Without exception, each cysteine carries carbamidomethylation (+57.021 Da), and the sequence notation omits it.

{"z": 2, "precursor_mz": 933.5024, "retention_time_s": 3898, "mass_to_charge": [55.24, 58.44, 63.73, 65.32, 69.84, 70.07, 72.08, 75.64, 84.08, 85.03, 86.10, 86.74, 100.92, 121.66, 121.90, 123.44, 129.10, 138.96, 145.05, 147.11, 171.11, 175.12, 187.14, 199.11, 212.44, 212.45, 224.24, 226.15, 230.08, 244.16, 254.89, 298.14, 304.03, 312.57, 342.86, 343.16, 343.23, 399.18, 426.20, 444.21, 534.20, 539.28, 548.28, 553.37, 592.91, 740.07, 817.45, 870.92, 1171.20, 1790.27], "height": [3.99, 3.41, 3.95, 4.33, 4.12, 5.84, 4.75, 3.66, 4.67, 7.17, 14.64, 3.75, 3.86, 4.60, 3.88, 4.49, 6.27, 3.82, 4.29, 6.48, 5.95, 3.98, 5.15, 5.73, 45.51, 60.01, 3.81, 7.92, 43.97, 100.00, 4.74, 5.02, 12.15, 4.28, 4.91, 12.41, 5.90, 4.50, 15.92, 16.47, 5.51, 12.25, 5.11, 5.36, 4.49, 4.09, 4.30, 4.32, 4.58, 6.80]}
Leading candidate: TSEESVDAAGRPLPLVPK [0.90]
Explained intensity: 32%
Backbone bonds with an ion: 5 of 17
From protein: Extracellular metalloproteinase (CNAG_04735, J9VXZ9)
Observed mass: 1864.990 Da
Peak labels: 70.07 -> immonium P, 72.08 -> immonium V, 84.08 -> immonium K-NH3, 86.10 -> immonium L/I, 129.10 -> y1-H2O, 147.11 -> y1, 226.15 -> y2-H2O, 244.16 -> y2, 343.23 -> y3, 534.20 -> b5, 553.37 -> y5

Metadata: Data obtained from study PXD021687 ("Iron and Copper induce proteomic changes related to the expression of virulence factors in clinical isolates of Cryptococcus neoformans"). The specimen is from Cryptococcus neoformans VNI. The sample: strain: clinical isolate 2807 (VNI); material: cytoplasmic protein extract of yeast cells; medium: minimal medium. The sample was digested using trypsin. MS/MS acquired on Q Exactive HF.